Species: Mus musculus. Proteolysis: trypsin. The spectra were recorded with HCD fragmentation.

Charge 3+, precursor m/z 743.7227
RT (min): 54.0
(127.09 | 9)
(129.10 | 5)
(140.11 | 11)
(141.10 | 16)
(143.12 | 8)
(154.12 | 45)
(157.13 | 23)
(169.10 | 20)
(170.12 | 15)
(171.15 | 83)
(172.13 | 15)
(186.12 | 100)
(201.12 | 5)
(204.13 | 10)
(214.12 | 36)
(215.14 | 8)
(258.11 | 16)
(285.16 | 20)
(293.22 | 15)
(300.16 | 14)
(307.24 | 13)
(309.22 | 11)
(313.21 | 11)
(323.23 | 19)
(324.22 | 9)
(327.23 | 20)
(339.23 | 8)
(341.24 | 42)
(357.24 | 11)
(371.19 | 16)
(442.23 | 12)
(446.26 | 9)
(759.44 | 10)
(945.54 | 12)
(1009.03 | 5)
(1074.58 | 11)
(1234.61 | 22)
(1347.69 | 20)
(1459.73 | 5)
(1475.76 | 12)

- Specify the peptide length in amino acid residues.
  Number of residues: 21.

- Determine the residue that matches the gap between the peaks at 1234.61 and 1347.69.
  Observed difference: 113.08. Matching residue: leucine or isoleucine (L/I). Residue mass: 113.08.

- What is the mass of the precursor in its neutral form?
  That works out to 2228.146 Da: (m/z − 1.00728) × 3.

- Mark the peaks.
  y1-H2O at 129.10, a2 at 186.12, y2 at 204.13, b2 at 214.12, int AAD at 258.11, b3 at 285.16, int ADI at 300.16, int AADI at 371.19, y4 at 446.26, y7 at 759.44, y9 at 945.54, y10 at 1074.58, y11 at 1234.61, y12 at 1347.69, y13 at 1475.76

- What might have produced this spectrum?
  NVAADIAVQLC[Carbamidomethyl]ESVANKLEGK
P(correct): 0.99

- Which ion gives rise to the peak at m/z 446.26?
  The identity of the m/z 446.26 peak is y4: the last 4 residues (LEGK), charge 1+.

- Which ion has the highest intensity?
  m/z 186.12 represents a2, namely the first 2 residues (NV), charge 1+, minus CO.